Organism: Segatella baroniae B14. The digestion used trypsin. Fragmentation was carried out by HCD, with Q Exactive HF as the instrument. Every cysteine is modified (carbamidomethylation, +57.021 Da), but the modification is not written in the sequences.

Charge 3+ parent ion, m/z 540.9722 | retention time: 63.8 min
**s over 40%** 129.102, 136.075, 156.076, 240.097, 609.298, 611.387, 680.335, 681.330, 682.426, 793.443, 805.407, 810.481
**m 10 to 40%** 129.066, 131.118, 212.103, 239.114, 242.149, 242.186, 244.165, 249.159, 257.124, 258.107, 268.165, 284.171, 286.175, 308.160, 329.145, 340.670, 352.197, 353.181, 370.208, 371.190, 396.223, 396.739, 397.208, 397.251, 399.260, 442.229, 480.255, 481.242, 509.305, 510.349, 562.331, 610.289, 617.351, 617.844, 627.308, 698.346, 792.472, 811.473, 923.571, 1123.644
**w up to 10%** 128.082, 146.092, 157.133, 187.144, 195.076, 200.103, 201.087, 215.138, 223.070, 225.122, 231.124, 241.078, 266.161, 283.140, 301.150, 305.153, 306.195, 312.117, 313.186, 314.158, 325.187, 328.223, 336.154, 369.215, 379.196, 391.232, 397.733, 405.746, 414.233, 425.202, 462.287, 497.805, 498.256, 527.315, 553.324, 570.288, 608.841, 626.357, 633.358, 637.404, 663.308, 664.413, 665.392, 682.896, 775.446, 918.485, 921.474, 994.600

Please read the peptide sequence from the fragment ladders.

With m/z 540.9722 and charge 3+, the precursor has a neutral mass of 1619.895 Da.

The y ladder begins at 19.018 (water plus a proton) and is read from the C-terminus:
y1 156.076: +137.058 = H
y2 284.171: +128.095 = K
y3 397.251: +113.080 = L/I
y5 611.387: +214.136 = possibly L/I + T
y6 682.426: +71.039 = A
y7 810.481: +128.055 = Q
y8 923.571: +113.090 = L/I
y9 994.600: +71.029 = A
y10 1123.644: +129.044 = E
Going from the last y ion to the whole peptide (MH+): 497.26 = a gap, not read here

b ions, from the N-terminus, starting at a proton (1.007):
b2 257.124: +256.117 = a mass that would fit Q + Q
b3 370.208: +113.084 = L/I
b5 627.308: +257.100 = possibly A + W, or C(+57.02) + P, or E + Q
b6 698.346: +71.038 = A

Joining the ladders at b 370.208 and y 1123.644: 128.06 = Q

So far the sequence reads <256.117>LQEALQA<214.136>LKH, with masses in place of the unread parts. Read L as L or I.

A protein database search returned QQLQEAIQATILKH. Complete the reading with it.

- QQ: calculated 256.117, observed 256.117
- TI: calculated 214.132, observed 214.136
Peptide mass: 1619.900 Da (calculated).

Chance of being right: 99%
Annotated peaks:
  156.076 y1
  284.171 y2
  397.251 y3
  611.387 y5
  306.195 y5²⁺
  682.426 y6
  810.481 y7
  405.746 y7²⁺
  923.571 y8
  462.287 y8²⁺
  994.600 y9
  497.805 y9²⁺
  1123.644 y10
  562.331 y10²⁺
  626.357 y11²⁺
  682.896 y12²⁺
  257.124 b2
  370.208 b3
  627.308 b5
  698.346 b6
  266.161 y2-H2O
  664.413 y6-H2O
  665.392 y6-NH3
  792.472 y7-H2O
  396.739 y7-H2O²⁺
  553.324 y10-H2O²⁺
  617.351 y11-H2O²⁺
  617.844 y11-NH3²⁺
  239.114 b2-H2O
  240.097 b2-NH3
  352.197 b3-H2O
  353.181 b3-NH3
  480.255 b4-H2O
  481.242 b4-NH3
  609.298 b5-H2O
  610.289 b5-NH3
  680.335 b6-H2O
  921.474 b8-H2O
  187.144 int(TI-CO)
  200.103 int(QA)
  201.087 int(EA)
  215.138 int(TI)
  242.149 int(QL)
  242.186 int(LK)
  258.107 int(QE)
  268.165 int(ATI-H2O)
  283.140 int(QAT-H2O)
  286.175 int(ATI)
  301.150 int(QAT)
  313.186 int(AIQ)
  328.223 int(TIL)
  329.145 int(QEA)
  371.190 int(LQE)
  399.260 int(ATIL)
  414.233 int(IQAT)
  442.229 int(LQEA)